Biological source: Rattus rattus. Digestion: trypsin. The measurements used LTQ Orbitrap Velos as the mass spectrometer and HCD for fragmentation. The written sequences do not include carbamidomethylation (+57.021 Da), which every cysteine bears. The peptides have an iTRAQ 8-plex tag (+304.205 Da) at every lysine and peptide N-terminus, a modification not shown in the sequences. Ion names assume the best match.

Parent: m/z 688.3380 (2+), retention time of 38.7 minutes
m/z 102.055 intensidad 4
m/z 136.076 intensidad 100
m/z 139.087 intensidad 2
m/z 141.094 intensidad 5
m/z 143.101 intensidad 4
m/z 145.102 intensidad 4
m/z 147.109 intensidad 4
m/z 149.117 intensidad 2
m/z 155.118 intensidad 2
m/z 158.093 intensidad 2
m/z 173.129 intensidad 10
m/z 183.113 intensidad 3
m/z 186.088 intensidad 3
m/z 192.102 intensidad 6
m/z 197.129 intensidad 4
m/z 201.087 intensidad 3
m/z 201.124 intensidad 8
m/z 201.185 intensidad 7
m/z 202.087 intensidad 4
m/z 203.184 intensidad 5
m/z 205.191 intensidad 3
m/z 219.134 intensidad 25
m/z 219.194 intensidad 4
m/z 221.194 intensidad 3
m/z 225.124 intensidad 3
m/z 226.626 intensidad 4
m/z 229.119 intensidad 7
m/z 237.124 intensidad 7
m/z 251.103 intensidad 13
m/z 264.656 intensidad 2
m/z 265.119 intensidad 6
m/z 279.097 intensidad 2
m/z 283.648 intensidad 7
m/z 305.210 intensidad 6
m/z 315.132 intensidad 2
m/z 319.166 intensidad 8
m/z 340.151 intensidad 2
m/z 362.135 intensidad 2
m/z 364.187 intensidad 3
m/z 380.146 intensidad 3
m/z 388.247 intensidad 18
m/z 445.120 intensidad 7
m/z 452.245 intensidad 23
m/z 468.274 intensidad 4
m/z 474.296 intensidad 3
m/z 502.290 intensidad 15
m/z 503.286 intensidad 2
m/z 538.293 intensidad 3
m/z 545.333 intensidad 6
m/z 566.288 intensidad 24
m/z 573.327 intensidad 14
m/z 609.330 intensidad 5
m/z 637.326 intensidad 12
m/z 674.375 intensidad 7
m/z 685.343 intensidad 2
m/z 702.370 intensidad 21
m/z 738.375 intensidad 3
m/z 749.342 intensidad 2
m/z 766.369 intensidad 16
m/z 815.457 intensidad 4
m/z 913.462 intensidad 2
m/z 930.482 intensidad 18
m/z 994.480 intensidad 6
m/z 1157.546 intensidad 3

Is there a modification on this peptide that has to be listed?
Yes, the peptide is modified: oxidation on M1.

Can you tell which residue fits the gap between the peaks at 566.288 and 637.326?
The gap is 71.038, which matches alanine (A), residue mass 71.037.

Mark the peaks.
136.076: immonium Y
219.134: y2
566.288: b2
452.245: b1
702.370: b4-CH4SO
930.482: b6-CH4SO
766.369: b4
502.290: b2-CH4SO
573.327: b3-CH4SO
251.103: int. DY-CO
637.326: b3
201.124: y2-H2O
237.124: int. YT-CO
229.119: int. LD
265.119: int. YT
994.480: b6
305.210: tag ion
609.330: a3
815.457: b5-CH4SO
102.055: immonium E
738.375: a4
364.187: y3-H2O
1157.546: b7
201.087: int. AE
380.146: int. DYT
186.088: int. NA
538.293: a2
158.093: int. NA-CO
503.286: b2-CH4SO 13C
362.135: int. DYT-H2O
279.097: int. DY
315.132: int. NAE
749.342: b4-NH3

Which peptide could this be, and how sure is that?
M(ox)NAELDYTV
Conf.: near certain, 99%

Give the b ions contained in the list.
b1, b2, b3, b4, b6 and b7.

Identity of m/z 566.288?
m/z: 566.288 | Ion: b2 | Description: the first 2 residues (MN), charge 1+

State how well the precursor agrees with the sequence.
Expected m/z 688.3395; deviation -2.1 ppm.